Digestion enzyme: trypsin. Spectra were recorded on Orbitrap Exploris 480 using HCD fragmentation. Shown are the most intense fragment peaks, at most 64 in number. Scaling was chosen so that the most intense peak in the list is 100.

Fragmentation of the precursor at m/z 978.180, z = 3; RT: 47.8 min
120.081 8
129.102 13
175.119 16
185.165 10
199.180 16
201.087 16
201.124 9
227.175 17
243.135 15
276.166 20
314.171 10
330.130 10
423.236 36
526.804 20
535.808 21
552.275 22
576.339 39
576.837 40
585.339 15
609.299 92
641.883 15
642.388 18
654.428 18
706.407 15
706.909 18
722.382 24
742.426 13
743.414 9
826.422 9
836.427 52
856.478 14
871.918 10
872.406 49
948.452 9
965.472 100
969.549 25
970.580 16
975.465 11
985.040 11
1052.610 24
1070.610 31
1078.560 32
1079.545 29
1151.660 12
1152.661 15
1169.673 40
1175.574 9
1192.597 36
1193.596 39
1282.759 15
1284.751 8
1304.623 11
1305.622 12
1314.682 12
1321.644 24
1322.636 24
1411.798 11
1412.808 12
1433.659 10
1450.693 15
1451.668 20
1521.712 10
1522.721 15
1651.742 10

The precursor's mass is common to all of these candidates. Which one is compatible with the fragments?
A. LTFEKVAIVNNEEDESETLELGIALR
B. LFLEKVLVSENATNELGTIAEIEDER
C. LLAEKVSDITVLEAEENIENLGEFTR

Option C: LLAEKVSDITVLEAEENIENLGEFTR. b and y ion matches: 1 for A, 1 for B and 25 for C.

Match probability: 99%
Peak labels: 175.119 y1, 276.166 y2, 423.236 y3, 552.275 y4, 609.299 y5, 722.382 y6, 836.427 y7, 965.472 y8, 1078.560 y9, 1192.597 y10, 1321.644 y11, 1450.693 y12, 1521.712 y13, 227.175 b2, 654.428 b6, 856.478 b8, 969.549 b9, 1070.610 b10, 535.808 b10 2+, 1169.673 b11, 585.339 b11 2+, 1282.759 b12, 641.883 b12 2+, 1411.798 b13, 706.407 b13 2+, 948.452 y8-NH3, 1175.574 y10-NH3, 1304.623 y11-NH3, 1433.659 y12-NH3, 1052.610 b10-H2O, 526.804 b10-H2O 2+, 1151.660 b11-H2O, 1152.661 b11-NH3, 576.339 b11-H2O 2+, 576.837 b11-NH3 2+, 199.180 a2, 201.087 AE internal, 201.124 TV internal, 243.135 LE internal, 314.171 LAE internal, 330.130 EAE internal, 120.081 imm(F), 642.388 b12 2+ M+1, 706.909 b13 2+ M+1, 1193.596 y10 M+1, 1305.622 y11-NH3 M+1, 1322.636 y11 M+1, 1412.808 b13 M+1, 1522.721 y13 M+1